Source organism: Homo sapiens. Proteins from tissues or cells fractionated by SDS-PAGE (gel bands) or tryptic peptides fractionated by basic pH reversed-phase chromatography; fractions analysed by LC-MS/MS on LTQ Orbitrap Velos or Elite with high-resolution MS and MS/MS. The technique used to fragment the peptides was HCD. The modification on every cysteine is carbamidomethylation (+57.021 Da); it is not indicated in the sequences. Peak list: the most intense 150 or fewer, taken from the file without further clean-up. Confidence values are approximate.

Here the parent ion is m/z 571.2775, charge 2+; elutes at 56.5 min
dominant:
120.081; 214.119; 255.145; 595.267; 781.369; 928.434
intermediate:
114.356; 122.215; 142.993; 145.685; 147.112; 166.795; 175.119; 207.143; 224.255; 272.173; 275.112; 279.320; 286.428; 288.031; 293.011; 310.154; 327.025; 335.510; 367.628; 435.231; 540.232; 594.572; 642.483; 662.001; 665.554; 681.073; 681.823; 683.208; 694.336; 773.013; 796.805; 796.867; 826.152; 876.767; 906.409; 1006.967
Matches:
#1 (+43.01)-GLFSVCYPR - secure
Chemical formula: C51H76N14O14S
Calculated monoisotopic mass: 1140.5386 Da
Explained intensity: 59%
Cleavages seen: 7 of 8
Measured neutral mass: 1140.540 Da
Explained peaks: 175.12 = y1, 272.17 = y2, 435.23 = y3, 595.27 = y4, 694.34 = y5, 781.37 = y6, 928.43 = y7, 214.12 = b2, 255.15 = y2-NH3, 120.08 = imm F